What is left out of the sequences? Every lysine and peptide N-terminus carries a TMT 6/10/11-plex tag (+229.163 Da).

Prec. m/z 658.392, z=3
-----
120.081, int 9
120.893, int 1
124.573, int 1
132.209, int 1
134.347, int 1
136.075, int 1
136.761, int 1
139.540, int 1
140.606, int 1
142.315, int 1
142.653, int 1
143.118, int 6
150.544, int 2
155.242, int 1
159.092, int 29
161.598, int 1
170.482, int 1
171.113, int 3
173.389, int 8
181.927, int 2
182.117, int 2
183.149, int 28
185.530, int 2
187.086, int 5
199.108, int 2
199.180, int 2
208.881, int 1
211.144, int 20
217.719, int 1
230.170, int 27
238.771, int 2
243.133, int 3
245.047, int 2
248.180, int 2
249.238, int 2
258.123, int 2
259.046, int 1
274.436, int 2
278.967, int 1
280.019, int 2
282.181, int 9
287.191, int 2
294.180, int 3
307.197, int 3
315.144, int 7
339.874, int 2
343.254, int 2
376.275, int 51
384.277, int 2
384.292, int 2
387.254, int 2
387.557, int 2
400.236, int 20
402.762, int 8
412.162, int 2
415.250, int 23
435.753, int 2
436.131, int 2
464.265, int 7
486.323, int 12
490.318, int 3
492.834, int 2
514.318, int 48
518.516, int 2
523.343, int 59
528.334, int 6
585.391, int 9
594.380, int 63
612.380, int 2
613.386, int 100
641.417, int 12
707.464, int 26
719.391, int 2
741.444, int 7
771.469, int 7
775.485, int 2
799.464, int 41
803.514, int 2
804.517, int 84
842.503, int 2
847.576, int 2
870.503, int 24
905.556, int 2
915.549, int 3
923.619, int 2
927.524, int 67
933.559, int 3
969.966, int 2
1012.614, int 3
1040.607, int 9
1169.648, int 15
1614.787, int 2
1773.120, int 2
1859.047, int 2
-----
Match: GQVVWAGLEPLAFK
Confidence: 0.99
Could also be: -
Mods: only the fixed ones | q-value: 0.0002 | Observed mass: 1972.154 Da | Residues the ladder does not order: none
Explained peaks:
- 120.081: imm(F)
- 143.118: GL-CO internal
- 159.092: imm(W)
- 171.113: GL internal
- 183.149: PL-CO internal
- 211.144: PL internal
- 230.170: cleaved tag
- 243.133: LE internal
- 258.123: WA internal
- 282.181: PLA internal
- 287.191: b1
- 315.144: WAG internal
- 376.275: y1
- 387.254: a2
- 402.762: y5++
- 415.250: b2
- 486.323: a3
- 514.318: b3
- 523.343: y2
- 585.391: a4
- 594.380: y3
- 613.386: b4
- 707.464: y4
- 771.469: a5
- 799.464: b5
- 804.517: y5
- 842.503: a6
- 870.503: b6
- 915.549: y6-H2O
- 927.524: b7
- 933.559: y6
- 1012.614: a8
- 1040.607: b8
- 1169.648: b9

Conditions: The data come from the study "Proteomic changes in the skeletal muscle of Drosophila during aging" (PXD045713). This one is from Drosophila melanogaster. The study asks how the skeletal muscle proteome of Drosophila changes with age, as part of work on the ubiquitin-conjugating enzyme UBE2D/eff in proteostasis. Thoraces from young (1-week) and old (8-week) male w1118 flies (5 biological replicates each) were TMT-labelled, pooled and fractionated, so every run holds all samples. Digest: trypsin. Fragmentation by HCD; spectra measured on Orbitrap Fusion.